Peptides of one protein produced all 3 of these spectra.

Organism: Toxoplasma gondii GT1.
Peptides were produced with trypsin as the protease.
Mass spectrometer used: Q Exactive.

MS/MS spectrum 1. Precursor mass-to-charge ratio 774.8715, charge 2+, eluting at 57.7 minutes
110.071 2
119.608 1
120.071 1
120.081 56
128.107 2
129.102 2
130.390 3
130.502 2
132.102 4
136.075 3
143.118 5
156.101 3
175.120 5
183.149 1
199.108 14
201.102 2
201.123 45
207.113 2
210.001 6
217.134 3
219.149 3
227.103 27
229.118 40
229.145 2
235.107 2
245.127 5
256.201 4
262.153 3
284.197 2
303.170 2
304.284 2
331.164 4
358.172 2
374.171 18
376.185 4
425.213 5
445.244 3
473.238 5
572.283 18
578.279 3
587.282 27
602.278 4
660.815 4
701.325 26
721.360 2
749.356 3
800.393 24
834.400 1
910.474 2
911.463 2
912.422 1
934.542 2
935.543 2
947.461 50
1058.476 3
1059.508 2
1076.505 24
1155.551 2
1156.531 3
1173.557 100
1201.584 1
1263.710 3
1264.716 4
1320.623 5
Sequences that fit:
- DLFPEFVEFYSR (99%)
Peaks accounted for:
110.071 2 unknown
119.608 1 unknown
120.071 1 unknown
120.081 56 F immonium
128.107 2 unknown
129.102 2 unknown
130.390 3 unknown
130.502 2 unknown
132.102 4 unknown
136.075 3 Y immonium
143.118 5 unknown
156.101 3 unknown
175.120 5 y1
183.149 1 unknown
199.108 14 int. PE-28
201.102 2 unknown
201.123 45 a2
207.113 2 unknown
210.001 6 unknown
217.134 3 unknown
219.149 3 unknown
227.103 27 int. PE
229.118 40 b2
229.145 2 unknown
235.107 2 unknown
245.127 5 y2-17
256.201 4 unknown
262.153 3 y2
284.197 2 unknown
303.170 2 unknown
304.284 2 unknown
331.164 4 unknown
358.172 2 b3-18
374.171 18 int. FPE
376.185 4 b3
425.213 5 y3
445.244 3 a4
473.238 5 b4
572.283 18 y4
578.279 3 y9-18(2+)
587.282 27 y9(2+)
602.278 4 b5
660.815 4 y10(2+)
701.325 26 y5
721.360 2 a6
749.356 3 b6
800.393 24 y6
834.400 1 unknown
910.474 2 unknown
911.463 2 unknown
912.422 1 unknown
934.542 2 unknown
935.543 2 unknown
947.461 50 y7
1058.476 3 unknown
1059.508 2 unknown
1076.505 24 y8
1155.551 2 y9-18
1156.531 3 y9-17
1173.557 100 y9
1201.584 1 unknown
1263.710 3 unknown
1264.716 4 unknown
1320.623 5 y10

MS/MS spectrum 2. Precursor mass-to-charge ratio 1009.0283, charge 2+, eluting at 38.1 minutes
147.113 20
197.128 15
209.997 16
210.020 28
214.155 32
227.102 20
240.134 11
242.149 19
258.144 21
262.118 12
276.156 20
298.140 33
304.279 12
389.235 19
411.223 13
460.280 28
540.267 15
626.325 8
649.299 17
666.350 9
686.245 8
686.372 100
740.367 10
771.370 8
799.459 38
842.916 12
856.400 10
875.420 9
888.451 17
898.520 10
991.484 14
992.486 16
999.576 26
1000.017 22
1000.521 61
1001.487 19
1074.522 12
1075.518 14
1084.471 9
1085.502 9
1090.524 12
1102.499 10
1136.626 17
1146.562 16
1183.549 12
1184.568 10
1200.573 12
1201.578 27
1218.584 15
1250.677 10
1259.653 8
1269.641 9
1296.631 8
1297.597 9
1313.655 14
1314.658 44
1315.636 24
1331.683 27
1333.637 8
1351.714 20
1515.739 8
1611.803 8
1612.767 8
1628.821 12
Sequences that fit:
- QIFNYTNHTVLPEALEK (99%)
Peaks accounted for:
147.113 20 y1
197.128 15 unknown
209.997 16 unknown
210.020 28 unknown
214.155 32 a2
227.102 20 int. PE
240.134 11 unknown
242.149 19 b2
258.144 21 y2-18
262.118 12 int. FN
276.156 20 y2
298.140 33 int. PEA
304.279 12 unknown
389.235 19 y3
411.223 13 int. LPEA
460.280 28 y4
540.267 15 int. PEALE
626.325 8 unknown
649.299 17 b5-17
666.350 9 b11(2+)
686.245 8 unknown
686.372 100 y6
740.367 10 unknown
771.370 8 unknown
799.459 38 y7
842.916 12 unknown
856.400 10 unknown
875.420 9 unknown
888.451 17 y15(2+)
898.520 10 y8
991.484 14 unknown
992.486 16 unknown
999.576 26 y9
1000.017 22 prec-18(2+)
1000.521 61 prec-17(2+)
1001.487 19 unknown
1074.522 12 unknown
1075.518 14 unknown
1084.471 9 unknown
1085.502 9 unknown
1090.524 12 unknown
1102.499 10 b9-17
1136.626 17 y10
1146.562 16 unknown
1183.549 12 unknown
1184.568 10 unknown
1200.573 12 b10-18
1201.578 27 b10-17
1218.584 15 b10
1250.677 10 y11
1259.653 8 unknown
1269.641 9 unknown
1296.631 8 unknown
1297.597 9 unknown
1313.655 14 b11-18
1314.658 44 b11-17
1315.636 24 unknown
1331.683 27 b11
1333.637 8 unknown
1351.714 20 y12
1515.739 8 unknown
1611.803 8 b14-17
1612.767 8 unknown
1628.821 12 b14

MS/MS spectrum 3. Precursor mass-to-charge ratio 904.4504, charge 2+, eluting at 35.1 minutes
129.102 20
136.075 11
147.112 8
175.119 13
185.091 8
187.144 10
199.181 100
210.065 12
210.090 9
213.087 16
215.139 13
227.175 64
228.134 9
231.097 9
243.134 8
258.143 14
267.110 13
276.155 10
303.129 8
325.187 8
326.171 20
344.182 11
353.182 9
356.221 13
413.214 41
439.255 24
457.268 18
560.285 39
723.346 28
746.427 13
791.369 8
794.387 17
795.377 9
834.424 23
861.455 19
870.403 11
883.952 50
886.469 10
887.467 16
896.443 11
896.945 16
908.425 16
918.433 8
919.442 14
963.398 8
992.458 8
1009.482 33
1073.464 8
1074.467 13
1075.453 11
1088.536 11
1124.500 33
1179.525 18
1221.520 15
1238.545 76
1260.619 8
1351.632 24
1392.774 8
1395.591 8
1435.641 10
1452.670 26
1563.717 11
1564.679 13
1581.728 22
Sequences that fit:
- LIETLNDTNAYFHEK (99%)
Peaks accounted for:
129.102 20 y1-18
136.075 11 Y immonium
147.112 8 y1
175.119 13 unknown
185.091 8 unknown
187.144 10 int. TL-28
199.181 100 a2
210.065 12 unknown
210.090 9 unknown
213.087 16 int. ET-18
215.139 13 int. TL
227.175 64 b2
228.134 9 int. LN
231.097 9 int. ET
243.134 8 int. IE
258.143 14 y2-18
267.110 13 int. HE
276.155 10 y2
303.129 8 unknown
325.187 8 unknown
326.171 20 int. IET-18
344.182 11 int. IET
353.182 9 unknown
356.221 13 b3
413.214 41 y3
439.255 24 b4-18
457.268 18 b4
560.285 39 y4
723.346 28 y5
746.427 13 unknown
791.369 8 y13(2+)
794.387 17 y6
795.377 9 unknown
834.424 23 unknown
861.455 19 unknown
870.403 11 unknown
883.952 50 unknown
886.469 10 unknown
887.467 16 unknown
896.443 11 unknown
896.945 16 unknown
908.425 16 y7
918.433 8 unknown
919.442 14 unknown
963.398 8 unknown
992.458 8 y8-17
1009.482 33 y8
1073.464 8 unknown
1074.467 13 unknown
1075.453 11 unknown
1088.536 11 unknown
1124.500 33 y9
1179.525 18 unknown
1221.520 15 y10-17
1238.545 76 y10
1260.619 8 unknown
1351.632 24 y11
1392.774 8 unknown
1395.591 8 unknown
1435.641 10 y12-17
1452.670 26 y12
1563.717 11 y13-18
1564.679 13 y13-17
1581.728 22 y13

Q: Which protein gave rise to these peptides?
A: Alpha-1,4 glucan phosphorylase (TGGT1_310670, S7UT34).

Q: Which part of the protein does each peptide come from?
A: LIETLNDTNAYFHEK (106-120), QIFNYTNHTVLPEALEK (412-428), DLFPEFVEFYSR (508-519).

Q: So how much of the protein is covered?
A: Of the 912 residues in the protein, the peptides cover 44, or 5%.